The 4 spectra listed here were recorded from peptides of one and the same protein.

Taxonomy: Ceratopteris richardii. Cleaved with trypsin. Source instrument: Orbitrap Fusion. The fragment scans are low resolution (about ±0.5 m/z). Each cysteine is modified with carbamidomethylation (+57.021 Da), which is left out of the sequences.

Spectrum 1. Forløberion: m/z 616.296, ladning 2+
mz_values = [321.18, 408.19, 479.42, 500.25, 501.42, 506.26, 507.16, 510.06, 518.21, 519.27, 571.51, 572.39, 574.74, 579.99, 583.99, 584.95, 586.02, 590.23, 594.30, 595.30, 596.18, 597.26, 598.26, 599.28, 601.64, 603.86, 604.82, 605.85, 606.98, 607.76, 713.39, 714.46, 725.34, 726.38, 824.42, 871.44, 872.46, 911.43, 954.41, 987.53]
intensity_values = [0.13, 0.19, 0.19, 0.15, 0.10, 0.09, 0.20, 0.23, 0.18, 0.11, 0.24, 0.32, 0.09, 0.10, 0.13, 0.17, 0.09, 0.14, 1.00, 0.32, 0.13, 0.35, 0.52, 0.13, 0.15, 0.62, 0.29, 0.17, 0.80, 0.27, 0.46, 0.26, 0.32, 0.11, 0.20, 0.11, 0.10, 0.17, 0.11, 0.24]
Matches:
#1 DEYVQYISSK | confident
Fragment annotation: 606.98 = prec-H2O++ | 597.26 = y5 | 725.34 = y6 | 987.53 = y8 | 824.42 = y7 | 507.16 = b4 | 408.19 = b3 | 911.43 = b7 | 321.18 = y3 | 726.38 = y6 13C

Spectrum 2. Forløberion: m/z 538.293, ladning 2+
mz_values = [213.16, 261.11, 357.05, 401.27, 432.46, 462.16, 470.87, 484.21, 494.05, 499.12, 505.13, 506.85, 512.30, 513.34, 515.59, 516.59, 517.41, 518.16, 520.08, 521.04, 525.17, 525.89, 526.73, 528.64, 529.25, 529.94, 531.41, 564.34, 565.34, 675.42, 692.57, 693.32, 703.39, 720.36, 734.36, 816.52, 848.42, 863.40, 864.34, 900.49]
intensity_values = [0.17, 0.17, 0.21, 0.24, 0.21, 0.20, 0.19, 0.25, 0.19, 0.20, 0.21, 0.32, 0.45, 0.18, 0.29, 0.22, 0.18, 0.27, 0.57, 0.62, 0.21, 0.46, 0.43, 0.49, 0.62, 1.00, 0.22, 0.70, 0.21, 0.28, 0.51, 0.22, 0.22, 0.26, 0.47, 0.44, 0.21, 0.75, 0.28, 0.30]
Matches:
#1 VLEGIYEPR | confident
Fragment annotation: 863.40 = y7 | 564.34 = y4 | 529.25 = prec-H2O++ | 734.36 = y6 | 512.30 = b5 | 675.42 = b6 | 864.34 = y7 13C | 401.27 = y3 | 565.34 = y4 13C | 432.46 = y7++ | 513.34 = b5 13C | 213.16 = b2

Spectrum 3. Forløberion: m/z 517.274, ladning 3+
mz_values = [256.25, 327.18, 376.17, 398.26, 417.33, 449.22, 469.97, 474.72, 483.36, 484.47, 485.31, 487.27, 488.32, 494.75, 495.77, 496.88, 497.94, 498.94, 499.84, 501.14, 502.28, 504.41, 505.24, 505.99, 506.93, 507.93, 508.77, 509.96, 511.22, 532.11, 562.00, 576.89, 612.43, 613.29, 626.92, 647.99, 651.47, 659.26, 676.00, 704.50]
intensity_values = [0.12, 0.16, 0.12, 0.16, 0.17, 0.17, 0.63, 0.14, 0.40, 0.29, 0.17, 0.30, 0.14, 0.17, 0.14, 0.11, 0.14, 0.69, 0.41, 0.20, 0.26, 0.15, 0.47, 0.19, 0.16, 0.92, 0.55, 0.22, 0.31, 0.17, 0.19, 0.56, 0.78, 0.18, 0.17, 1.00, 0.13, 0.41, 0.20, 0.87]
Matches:
#1 AALAALAAHASDPSQR | confident
Fragment annotation: 647.99 = y13++ | 704.50 = y14++ | 612.43 = y12++ | 469.97 = y14+++ | 576.89 = y11++ | 487.27 = y4 | 449.22 = y8++ | 327.18 = b4 or b8++ | 398.26 = b5 | 474.72 = b11++ | 256.25 = b3

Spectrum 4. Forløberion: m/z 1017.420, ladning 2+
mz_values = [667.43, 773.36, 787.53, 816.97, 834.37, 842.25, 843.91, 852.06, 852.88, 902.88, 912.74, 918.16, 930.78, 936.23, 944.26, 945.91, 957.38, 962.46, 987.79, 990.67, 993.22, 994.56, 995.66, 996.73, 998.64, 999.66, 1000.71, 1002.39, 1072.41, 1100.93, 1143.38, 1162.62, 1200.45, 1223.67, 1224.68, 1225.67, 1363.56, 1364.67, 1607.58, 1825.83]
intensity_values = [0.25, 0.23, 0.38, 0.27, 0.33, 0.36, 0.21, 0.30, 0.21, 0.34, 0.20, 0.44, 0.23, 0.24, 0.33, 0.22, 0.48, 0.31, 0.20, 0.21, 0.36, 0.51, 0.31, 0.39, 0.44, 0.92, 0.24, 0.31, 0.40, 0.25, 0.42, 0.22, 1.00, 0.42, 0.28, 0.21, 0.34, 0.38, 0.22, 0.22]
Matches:
#1 VVDLDEYGADDDEYEMR | confident
Fragment annotation: 1200.45 = y10 | 957.38 = y7 | 1143.38 = y9 | 1072.41 = y8 | 842.25 = y6 | 1363.56 = y11 | 834.37 = b7 | 962.46 = b9 | 852.06 = y14-H2O++ | 1607.58 = y13

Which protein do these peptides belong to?
NADPH--cytochrome P450 reductase (KP509_14G071500, A0A8T2T936).

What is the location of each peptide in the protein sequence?
VVDLDEYGADDDEYEMR (104-120), VLEGIYEPR (261-269), AALAALAAHASDPSQR (391-406), DEYVQYISSK (419-428).

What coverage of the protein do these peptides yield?
52 out of 683 residues (8%).